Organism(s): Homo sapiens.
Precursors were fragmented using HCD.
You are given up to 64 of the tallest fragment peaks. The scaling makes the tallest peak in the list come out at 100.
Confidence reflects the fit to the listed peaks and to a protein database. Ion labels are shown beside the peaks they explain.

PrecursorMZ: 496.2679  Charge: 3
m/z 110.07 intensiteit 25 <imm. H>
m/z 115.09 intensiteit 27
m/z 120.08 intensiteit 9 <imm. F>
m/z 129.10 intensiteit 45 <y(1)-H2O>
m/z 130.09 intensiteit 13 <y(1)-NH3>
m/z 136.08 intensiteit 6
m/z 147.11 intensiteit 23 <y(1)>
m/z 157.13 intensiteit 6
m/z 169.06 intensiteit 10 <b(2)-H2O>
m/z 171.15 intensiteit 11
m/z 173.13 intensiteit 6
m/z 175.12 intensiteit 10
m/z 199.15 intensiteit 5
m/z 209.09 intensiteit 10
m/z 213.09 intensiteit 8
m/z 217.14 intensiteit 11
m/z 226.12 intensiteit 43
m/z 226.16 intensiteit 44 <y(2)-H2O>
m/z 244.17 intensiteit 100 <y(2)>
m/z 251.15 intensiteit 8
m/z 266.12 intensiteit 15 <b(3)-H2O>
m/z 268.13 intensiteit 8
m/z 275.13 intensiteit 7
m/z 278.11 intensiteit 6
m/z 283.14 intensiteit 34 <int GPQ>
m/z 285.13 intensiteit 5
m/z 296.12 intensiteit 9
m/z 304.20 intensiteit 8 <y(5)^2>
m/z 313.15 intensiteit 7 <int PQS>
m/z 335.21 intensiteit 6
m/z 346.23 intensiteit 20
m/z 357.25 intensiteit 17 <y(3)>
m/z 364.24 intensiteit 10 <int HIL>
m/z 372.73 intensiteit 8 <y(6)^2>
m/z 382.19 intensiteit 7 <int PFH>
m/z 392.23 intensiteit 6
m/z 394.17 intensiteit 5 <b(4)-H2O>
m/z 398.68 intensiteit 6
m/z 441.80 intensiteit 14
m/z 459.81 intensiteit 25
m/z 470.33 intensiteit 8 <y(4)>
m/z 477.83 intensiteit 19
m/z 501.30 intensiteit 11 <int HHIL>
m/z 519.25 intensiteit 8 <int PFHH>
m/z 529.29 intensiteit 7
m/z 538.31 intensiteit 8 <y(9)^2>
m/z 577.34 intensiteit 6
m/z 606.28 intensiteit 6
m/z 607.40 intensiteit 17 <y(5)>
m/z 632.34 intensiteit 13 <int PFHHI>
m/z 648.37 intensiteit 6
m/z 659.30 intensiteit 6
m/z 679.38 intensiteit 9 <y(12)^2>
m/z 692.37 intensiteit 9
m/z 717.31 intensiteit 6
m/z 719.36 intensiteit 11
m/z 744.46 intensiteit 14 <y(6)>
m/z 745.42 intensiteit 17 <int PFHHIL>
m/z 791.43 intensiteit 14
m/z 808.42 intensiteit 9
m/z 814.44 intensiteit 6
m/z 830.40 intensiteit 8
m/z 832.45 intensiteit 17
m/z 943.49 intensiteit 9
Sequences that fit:
  EGPQSPFHHILPK (confidence 99%)
Mods: none; Organism: Homo sapiens; Observed mass: 1485.782 Da; Stretches of unproven order: G2-Q4, S5-F7